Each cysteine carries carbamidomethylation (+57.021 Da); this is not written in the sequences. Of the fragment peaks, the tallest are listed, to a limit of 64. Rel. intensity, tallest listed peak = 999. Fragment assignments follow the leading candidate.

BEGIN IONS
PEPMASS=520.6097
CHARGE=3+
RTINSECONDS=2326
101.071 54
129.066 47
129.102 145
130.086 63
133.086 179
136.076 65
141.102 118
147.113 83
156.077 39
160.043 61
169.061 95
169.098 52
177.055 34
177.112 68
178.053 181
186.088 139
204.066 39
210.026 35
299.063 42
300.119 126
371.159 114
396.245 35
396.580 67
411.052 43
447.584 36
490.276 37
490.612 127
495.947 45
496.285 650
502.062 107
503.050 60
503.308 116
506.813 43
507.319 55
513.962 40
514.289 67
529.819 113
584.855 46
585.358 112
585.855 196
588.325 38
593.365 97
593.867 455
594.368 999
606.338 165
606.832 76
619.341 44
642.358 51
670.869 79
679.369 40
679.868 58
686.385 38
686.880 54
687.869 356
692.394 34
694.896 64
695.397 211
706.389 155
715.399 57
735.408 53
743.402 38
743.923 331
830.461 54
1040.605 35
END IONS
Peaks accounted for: {"156.08": "y1 +H", "588.33": "y4 +YIR", "830.46": "y6 +NK", "1040.61": "y8 +PL", "606.34": "y10++ +GN", "687.87": "y11++ +Y", "186.09": "b2 +GQ", "169.06": "b2-NH3", "101.07": "immonium Q", "136.08": "immonium Y"}
Candidate peptides:
  GQYGNPLNKYIRH (0.90)
Mods: none; Molecular formula: C70H106N22O19; Calculated mass: 1558.8005 Da; Precursor error: +4.4 ppm; Intensity explained: 14%; Backbone bonds with an ion: 6 of 12; Protein match: Disintegrin and metalloproteinase domain-containing protein 10 (ADAM10, O14672); Taxon: Homo sapiens

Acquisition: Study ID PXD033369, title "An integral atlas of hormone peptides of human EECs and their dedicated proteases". Sample origin: Homo sapiens. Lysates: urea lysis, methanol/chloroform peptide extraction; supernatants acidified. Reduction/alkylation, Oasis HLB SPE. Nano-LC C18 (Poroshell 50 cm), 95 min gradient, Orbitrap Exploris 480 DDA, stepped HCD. Sample details: genotype: CPE knockout. Data were acquired on peptides that had not been treated with a protease. Run on Orbitrap Exploris 480.